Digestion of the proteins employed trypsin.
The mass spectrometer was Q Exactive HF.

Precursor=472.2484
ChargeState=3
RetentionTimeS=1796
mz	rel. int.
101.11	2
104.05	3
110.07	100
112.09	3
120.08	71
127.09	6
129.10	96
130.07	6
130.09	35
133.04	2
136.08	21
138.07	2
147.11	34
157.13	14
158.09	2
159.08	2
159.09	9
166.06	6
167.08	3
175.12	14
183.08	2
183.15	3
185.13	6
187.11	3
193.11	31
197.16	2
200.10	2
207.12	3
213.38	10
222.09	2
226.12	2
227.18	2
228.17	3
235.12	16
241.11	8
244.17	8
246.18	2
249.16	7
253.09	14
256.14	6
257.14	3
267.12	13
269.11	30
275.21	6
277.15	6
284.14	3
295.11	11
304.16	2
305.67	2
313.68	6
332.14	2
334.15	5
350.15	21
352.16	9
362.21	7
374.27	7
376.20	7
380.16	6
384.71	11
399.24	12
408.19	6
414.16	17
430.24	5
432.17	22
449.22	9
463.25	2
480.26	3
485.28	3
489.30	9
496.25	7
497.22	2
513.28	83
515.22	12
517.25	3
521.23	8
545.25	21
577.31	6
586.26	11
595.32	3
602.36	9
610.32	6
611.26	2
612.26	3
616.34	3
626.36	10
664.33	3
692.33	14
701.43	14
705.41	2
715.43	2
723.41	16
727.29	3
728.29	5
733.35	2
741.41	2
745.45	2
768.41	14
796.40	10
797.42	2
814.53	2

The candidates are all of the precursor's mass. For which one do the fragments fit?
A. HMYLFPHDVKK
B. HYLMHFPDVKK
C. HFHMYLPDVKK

A, i.e. HMYLFPHDVKK. Match counts for b and y ions: 13 for A, 6 for B and 5 for C.

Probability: 99%
Labelled peaks:
| m/z | ion |
|---|---|
| 147.11 | y1 |
| 275.21 | y2 |
| 374.27 | y3 |
| 489.30 | y4 |
| 626.36 | y5 |
| 313.68 | y5²⁺ |
| 723.41 | y6 |
| 362.21 | y6²⁺ |
| 269.11 | b2 |
| 432.17 | b3 |
| 545.25 | b4 |
| 692.33 | b5 |
| 521.23 | b8²⁺ |
| 129.10 | y1-H2O |
| 130.09 | y1-NH3 |
| 705.41 | y6-H2O |
| 414.16 | b3-H2O |
| 241.11 | a2 |
| 664.33 | a5 |
| 207.12 | internal PH-CO |
| 228.17 | internal VK |
| 235.12 | internal PH |
| 249.16 | internal YL-CO |
| 253.09 | internal HD |
| 267.12 | internal MY-CO |
| 277.15 | internal YL |
| 295.11 | internal MY |
| 350.15 | internal PHD |
| 352.16 | internal HDV |
| 408.19 | internal MYL |
| 449.22 | internal PHDV |
| 480.26 | internal HDVK |
| 577.31 | internal PHDVK |
| 101.11 | imm. K |
| 104.05 | imm. M |
| 110.07 | imm. H |
| 120.08 | imm. F |
| 136.08 | imm. Y |